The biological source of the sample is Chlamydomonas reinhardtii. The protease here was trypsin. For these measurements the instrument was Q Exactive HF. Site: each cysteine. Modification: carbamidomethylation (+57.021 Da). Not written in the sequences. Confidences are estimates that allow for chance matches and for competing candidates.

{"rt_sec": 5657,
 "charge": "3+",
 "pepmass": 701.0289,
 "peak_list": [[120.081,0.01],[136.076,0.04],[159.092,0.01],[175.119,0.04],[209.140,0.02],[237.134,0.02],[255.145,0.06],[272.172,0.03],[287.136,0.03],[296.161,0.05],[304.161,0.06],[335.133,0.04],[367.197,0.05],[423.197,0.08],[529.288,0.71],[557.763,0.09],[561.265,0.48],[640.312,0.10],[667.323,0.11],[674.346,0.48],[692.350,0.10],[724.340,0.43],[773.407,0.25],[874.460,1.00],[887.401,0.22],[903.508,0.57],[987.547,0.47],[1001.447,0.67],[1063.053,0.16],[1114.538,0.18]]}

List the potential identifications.
HVADPFGYNLLTVLGAEER - firm

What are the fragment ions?
  120.081 immonium F
  136.076 immonium Y
  175.119 y1
  209.140 a2
  237.134 b2
  287.136 y2-17
  304.161 y2
  335.133 internal GYN
  423.197 b4
  557.763 b10^2
  561.265 y5
  667.323 b6
  674.346 y6
  724.340 b7
  773.407 y7
  874.460 y8
  887.401 b8
  987.547 y9
  1001.447 b9
  1114.538 b10

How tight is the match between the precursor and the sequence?
The error is +0.4 ppm relative to the theoretical m/z of 701.0286.

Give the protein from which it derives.
Chlorophyll a-b binding protein, chloroplastic (lhcb5, Q9FEK6), residues 267 to 285.

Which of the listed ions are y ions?
y1, y2, y5, y6, y7, y8 and y9.

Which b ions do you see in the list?
b2, b4, b6, b7, b8, b9 and b10.